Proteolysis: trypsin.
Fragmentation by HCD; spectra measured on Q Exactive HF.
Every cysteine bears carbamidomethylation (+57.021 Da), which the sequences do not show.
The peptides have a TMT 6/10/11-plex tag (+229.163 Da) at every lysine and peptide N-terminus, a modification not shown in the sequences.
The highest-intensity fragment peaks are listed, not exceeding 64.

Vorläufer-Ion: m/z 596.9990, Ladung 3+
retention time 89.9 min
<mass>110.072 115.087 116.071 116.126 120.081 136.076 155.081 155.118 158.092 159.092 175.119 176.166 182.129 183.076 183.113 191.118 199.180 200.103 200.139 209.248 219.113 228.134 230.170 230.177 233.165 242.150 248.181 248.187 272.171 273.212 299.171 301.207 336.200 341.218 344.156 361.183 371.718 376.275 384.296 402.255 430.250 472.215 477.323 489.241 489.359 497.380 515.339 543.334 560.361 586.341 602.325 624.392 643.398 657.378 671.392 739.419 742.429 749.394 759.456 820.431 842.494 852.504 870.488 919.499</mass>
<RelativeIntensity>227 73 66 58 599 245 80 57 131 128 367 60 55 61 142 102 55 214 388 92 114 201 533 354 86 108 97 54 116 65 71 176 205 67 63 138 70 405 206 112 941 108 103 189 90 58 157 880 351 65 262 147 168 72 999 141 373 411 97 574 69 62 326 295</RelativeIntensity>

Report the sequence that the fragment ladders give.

The uncharged mass of the precursor at m/z 596.9990 (3+) is 1787.975 Da.

y series, read from the C-terminus, starting from water plus a proton (19.018):
y1 175.119: +156.101 = R
y(n) 361.183: +186.064 = a gap that may be W, or A + D, or E + G (this step gives no order)
y(n) 489.241: +128.058 = Q
y(n) 602.325: +113.084 = L/I
y(n) 749.394: +147.069 = F
y(n) 820.431: +71.037 = A
y(n) 919.499: +99.068 = V
Last y -> MH+ (whole peptide): 869.48 = unidentified residues

From the N-terminus, the b series, with one proton (1.007) as its origin:
b1 301.207: +300.200 = A with the terminal +229.16
b2 430.250: +129.043 = E
b3 543.334: +113.084 = L/I
b4 671.392: +128.058 = Q
b5 742.429: +71.037 = A
b6 870.488: +128.059 = Q

What the steps support is AELQAQVAFLQ(186.064 Da)R; they leave the rest open. Leu and Ile weigh the same, so both are written L.

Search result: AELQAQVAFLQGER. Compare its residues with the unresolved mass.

Gap 186.064 -> GE (186.064)
Calculated mass 1787.973 Da; observed 1787.975 Da.

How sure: 99%
Ions assigned:
mz,ion
120.081,F immonium
158.092,y1-NH3
175.119,y1
191.118,internal AF-CO
200.103,internal QA
200.139,internal QV-CO
219.113,internal AF
228.134,internal QV
230.170,tag ion
242.150,internal LQ
273.212,a1
299.171,internal AQV
301.207,b1
344.156,y3-NH3
361.183,y3
402.255,a2
430.250,b2
472.215,y4-NH3
489.241,y4
515.339,a3
543.334,b3
602.325,y5
643.398,a4
671.392,b4
742.429,b5
749.394,y6
820.431,y7
842.494,a6
870.488,b6
919.499,y8